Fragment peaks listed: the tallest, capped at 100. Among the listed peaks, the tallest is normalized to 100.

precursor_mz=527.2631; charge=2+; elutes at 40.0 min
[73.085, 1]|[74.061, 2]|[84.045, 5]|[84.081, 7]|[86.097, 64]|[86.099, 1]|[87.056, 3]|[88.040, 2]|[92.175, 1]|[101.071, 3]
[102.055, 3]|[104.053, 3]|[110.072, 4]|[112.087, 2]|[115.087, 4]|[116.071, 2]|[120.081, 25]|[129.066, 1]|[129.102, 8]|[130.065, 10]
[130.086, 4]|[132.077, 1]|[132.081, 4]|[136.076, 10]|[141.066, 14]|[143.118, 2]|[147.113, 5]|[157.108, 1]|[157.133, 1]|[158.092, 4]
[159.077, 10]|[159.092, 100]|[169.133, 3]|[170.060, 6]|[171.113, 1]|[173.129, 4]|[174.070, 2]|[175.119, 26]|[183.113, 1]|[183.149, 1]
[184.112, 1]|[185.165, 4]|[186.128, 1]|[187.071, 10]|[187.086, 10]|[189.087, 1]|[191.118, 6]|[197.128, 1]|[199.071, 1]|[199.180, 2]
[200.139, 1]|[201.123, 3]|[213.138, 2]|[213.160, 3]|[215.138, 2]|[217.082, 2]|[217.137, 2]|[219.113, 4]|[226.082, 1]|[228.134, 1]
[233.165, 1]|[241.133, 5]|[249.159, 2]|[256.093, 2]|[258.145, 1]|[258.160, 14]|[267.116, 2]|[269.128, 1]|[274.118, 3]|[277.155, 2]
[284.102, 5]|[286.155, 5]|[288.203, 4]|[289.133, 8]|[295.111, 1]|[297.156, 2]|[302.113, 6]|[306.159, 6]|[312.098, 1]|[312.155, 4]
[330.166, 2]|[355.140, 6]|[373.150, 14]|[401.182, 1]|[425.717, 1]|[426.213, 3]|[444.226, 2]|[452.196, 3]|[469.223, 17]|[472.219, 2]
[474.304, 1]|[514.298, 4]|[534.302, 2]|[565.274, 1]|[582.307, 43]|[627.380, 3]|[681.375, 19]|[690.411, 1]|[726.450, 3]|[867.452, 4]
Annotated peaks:
y1: 175.119
y2: 306.159
y3: 469.223
y4: 582.307
y5: 681.375
y6: 867.452
b2: 187.071
b3: 373.150
b4: 472.219
y1-H2O: 157.108
y1-NH3: 158.092
y2-NH3: 289.133
y3-NH3: 452.196
y4-NH3: 565.274
y6-NH3++: 425.717
b3-H2O: 355.140
a2: 159.077
a4: 444.226
int(VL-CO): 185.165
int(VL): 213.160
int(LY-CO): 249.159
int(WV-CO): 258.160
int(YM-CO): 267.116
int(DW-CO): 274.118
int(LY): 277.155
int(WV): 286.155
int(YM): 295.111
int(DW): 302.113
int(DWV): 401.182
imm(L/I): 86.097
imm(D): 88.040
imm(M): 104.053
imm(R-NH3): 112.087
imm(Y): 136.076
imm(W): 159.092
Putative peptide: ADWVLYMR
Assignment confidence: secure
PTMs: none
Formula: C49H72N12O12S
Intensity explained: 65%
Backbone bonds with an ion: 6 of 7
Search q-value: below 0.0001
Neutral mass: 1052.512 Da

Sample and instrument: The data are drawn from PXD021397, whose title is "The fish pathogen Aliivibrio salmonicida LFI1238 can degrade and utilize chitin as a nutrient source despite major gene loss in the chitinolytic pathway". Sample from Aliivibrio salmonicida LFI1238. Conditions of this sample: strain: LFI1238; medium: minimal medium with 1% beta-chitin as sole carbon source; time: mid-exponential phase. The proteins were cleaved with trypsin. Mass spectrometer: Q Exactive. Fragmentation method: HCD.